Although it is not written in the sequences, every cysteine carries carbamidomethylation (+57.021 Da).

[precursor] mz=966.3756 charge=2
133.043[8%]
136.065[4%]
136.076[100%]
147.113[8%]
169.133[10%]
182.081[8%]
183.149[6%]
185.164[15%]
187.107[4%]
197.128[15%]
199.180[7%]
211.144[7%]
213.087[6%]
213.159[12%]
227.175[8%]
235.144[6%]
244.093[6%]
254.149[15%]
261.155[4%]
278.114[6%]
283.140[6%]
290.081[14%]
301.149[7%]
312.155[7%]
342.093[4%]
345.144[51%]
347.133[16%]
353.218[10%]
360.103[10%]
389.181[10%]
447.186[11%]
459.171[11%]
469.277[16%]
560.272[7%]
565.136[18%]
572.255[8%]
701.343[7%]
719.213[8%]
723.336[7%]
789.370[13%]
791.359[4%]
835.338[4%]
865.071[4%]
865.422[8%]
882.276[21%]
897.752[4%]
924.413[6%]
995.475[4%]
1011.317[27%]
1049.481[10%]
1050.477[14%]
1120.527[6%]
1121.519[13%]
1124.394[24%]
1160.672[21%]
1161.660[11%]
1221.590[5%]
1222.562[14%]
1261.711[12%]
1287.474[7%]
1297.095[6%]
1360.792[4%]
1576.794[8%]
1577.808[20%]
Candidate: CECDPGYELYNSVYY (prob. 99%)
Mods: only the fixed ones
Formula: C85H114N18O30S2
Precursor mass error: -1.2 ppm
Bond coverage: 9 of 14
Source protein: Tenascin-like protein (GL50803_008687, A8BWN3)
Position in protein: 92-106
Protein's organism: Giardia intestinalis
Precursor neutral mass: 1930.737 Da
Cleavage: one end was not made by the enzyme
Peak assignments:
133.043[8%] <a1>
136.065[4%] <none>
136.076[100%] <imm(Y)>
147.113[8%] <none>
169.133[10%] <none>
182.081[8%] <y1>
183.149[6%] <none>
185.164[15%] <none>
187.107[4%] <none>
197.128[15%] <none>
199.180[7%] <none>
211.144[7%] <none>
213.087[6%] <none>
213.159[12%] <none>
227.175[8%] <none>
235.144[6%] <none>
244.093[6%] <none>
254.149[15%] <none>
261.155[4%] <none>
278.114[6%] <none>
283.140[6%] <int(NSV-H2O)>
290.081[14%] <b2>
301.149[7%] <int(NSV)>
312.155[7%] <none>
342.093[4%] <none>
345.144[51%] <y2>
347.133[16%] <none>
353.218[10%] <none>
360.103[10%] <none>
389.181[10%] <none>
447.186[11%] <int(PGYE)>
459.171[11%] <none>
469.277[16%] <none>
560.272[7%] <int(PGYEL)>
565.136[18%] <b4>
572.255[8%] <none>
701.343[7%] <none>
719.213[8%] <b6>
723.336[7%] <int(PGYELY)>
789.370[13%] <none>
791.359[4%] <none>
835.338[4%] <none>
865.071[4%] <none>
865.422[8%] <none>
882.276[21%] <b7>
897.752[4%] <none>
924.413[6%] <none>
995.475[4%] <none>
1011.317[27%] <b8>
1049.481[10%] <none>
1050.477[14%] <y8>
1120.527[6%] <none>
1121.519[13%] <none>
1124.394[24%] <b9>
1160.672[21%] <none>
1161.660[11%] <none>
1221.590[5%] <none>
1222.562[14%] <none>
1261.711[12%] <none>
1287.474[7%] <b10>
1297.095[6%] <none>
1360.792[4%] <none>
1576.794[8%] <none>
1577.808[20%] <none>

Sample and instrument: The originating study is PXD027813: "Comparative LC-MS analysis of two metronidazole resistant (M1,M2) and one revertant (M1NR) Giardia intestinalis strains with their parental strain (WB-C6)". The origin of the sample is Giardia lamblia ATCC 50803. Experimental condition: material: trophozoite cells; medium: TYI-S-33; strain: WB-C6; genotype: parental, metronidazole sensitive. The protease here was trypsin. The peptide ions were fragmented by HCD; the mass spectrometer was Q Exactive Plus.